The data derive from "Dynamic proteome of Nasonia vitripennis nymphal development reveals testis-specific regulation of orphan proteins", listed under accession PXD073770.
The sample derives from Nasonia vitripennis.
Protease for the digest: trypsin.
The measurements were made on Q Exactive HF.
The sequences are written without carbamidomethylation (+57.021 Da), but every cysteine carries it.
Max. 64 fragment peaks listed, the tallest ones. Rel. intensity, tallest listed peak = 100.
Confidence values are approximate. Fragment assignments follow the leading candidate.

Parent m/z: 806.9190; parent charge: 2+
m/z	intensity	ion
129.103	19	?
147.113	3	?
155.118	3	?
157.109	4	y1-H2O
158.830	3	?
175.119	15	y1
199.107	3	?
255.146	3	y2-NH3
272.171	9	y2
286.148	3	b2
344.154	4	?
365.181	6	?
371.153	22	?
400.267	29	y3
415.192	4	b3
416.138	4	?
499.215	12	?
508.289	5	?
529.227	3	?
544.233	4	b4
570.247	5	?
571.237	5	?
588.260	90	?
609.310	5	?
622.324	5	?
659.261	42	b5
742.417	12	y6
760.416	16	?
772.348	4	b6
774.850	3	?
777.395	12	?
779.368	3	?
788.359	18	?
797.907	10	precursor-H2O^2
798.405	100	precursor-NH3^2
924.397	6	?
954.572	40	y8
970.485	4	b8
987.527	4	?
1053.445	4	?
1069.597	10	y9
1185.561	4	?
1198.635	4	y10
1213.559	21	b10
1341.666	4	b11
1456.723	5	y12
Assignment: REEEDIVVNEKPR
Assignment confidence: very high, 99%
Other contenders: nothing close
Modified residues: none | Calculated monoisotopic mass: 1611.8216 Da | Precursor error: +1.1 ppm | Share of listed intensity explained: 55% | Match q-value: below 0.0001 | Order not shown by the fragments: N9-E10